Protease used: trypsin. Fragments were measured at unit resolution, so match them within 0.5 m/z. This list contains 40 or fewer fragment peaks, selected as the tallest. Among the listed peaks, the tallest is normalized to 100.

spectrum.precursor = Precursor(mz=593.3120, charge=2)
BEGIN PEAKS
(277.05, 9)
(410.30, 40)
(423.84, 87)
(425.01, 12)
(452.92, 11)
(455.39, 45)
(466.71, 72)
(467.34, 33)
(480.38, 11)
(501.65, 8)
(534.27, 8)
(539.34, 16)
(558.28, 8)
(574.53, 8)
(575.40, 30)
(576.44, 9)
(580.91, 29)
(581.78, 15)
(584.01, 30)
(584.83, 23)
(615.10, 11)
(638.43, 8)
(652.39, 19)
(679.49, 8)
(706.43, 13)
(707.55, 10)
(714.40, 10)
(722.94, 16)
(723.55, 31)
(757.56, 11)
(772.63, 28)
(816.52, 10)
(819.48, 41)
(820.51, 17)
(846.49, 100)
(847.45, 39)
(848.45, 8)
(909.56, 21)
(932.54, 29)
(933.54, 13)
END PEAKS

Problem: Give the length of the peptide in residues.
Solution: The peptide is 9 residues long.

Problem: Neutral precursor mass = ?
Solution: 1184.609 Da. Working: subtract the proton mass 1.00728 from the m/z, then multiply by 2.

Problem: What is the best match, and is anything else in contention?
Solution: FEWALNIHR 99%

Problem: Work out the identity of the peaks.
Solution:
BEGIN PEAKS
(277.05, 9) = b2
(410.30, 40) = unassigned
(423.84, 87) = unassigned
(425.01, 12) = unassigned
(452.92, 11) = unassigned
(455.39, 45) = y7^2
(466.71, 72) = unassigned
(467.34, 33) = unassigned
(480.38, 11) = unassigned
(501.65, 8) = unassigned
(534.27, 8) = b4
(539.34, 16) = y4
(558.28, 8) = unassigned
(574.53, 8) = unassigned
(575.40, 30) = unassigned
(576.44, 9) = unassigned
(580.91, 29) = unassigned
(581.78, 15) = unassigned
(584.01, 30) = unassigned
(584.83, 23) = unassigned
(615.10, 11) = unassigned
(638.43, 8) = unassigned
(652.39, 19) = y5
(679.49, 8) = unassigned
(706.43, 13) = y6-NH3
(707.55, 10) = unassigned
(714.40, 10) = unassigned
(722.94, 16) = unassigned
(723.55, 31) = y6
(757.56, 11) = unassigned
(772.63, 28) = unassigned
(816.52, 10) = unassigned
(819.48, 41) = unassigned
(820.51, 17) = unassigned
(846.49, 100) = unassigned
(847.45, 39) = unassigned
(848.45, 8) = unassigned
(909.56, 21) = y7
(932.54, 29) = unassigned
(933.54, 13) = unassigned
END PEAKS

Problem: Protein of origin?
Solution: Splicing factor subunit (CHLRE_14g627900v5, A8IV17), residues 32 to 40.

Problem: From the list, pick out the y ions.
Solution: y4, y5, y6 and y7.

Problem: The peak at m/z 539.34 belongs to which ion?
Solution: m/z 539.34 is y4: the last 4 residues (NIHR), charge 1+.

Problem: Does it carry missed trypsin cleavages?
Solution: Missed cleavages: none.